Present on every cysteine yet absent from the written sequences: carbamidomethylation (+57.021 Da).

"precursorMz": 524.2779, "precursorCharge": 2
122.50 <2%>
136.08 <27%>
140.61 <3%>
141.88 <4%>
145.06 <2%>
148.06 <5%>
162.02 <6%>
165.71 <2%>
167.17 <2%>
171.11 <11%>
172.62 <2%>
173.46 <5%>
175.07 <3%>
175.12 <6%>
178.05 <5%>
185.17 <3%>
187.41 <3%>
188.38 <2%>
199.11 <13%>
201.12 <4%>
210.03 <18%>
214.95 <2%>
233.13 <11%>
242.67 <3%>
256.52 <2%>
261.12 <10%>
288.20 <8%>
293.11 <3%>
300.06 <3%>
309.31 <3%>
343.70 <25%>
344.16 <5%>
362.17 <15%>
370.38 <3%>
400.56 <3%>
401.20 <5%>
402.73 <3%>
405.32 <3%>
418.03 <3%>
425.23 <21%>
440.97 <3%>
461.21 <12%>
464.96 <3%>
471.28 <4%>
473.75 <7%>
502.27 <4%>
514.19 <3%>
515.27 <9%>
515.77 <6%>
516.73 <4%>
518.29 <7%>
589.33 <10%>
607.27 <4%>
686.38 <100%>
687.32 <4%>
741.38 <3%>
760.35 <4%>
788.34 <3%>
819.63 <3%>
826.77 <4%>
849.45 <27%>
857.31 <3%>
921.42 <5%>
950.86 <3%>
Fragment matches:
175.12: y1+
288.20: y2+
518.29: y4+
589.33: y5+
686.38: y6+
343.70: y6++
849.45: y7+
425.23: y7++
473.75: y8++
199.11: b2+
362.17: b3+
760.35: b7+
344.16: b3-H2O+
171.11: a2+
515.27: precursor-H2O++
515.77: precursor-NH3++
233.13: PY-CO internal
261.12: PY internal
136.08: immonium Y
Candidate peptides:
1. TPYPATELR | 99%
Theoretical neutral mass: 1046.5397 Da
Error: +1.5 ppm
Explained intensity: 65%
Bonds covered: 7 of 8
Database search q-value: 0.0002
Taxon: Dehalococcoides mccartyi

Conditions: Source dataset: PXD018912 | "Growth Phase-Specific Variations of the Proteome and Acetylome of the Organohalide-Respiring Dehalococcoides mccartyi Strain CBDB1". Organism: Dehalococcoides mccartyi CBDB1. Recorded for this sample: strain: CBDB1; material: cells; medium: carbonate-buffered synthetic medium with acetate, hydrogen and 1,2,3-trichlorobenzene. The enzyme used for digestion was trypsin.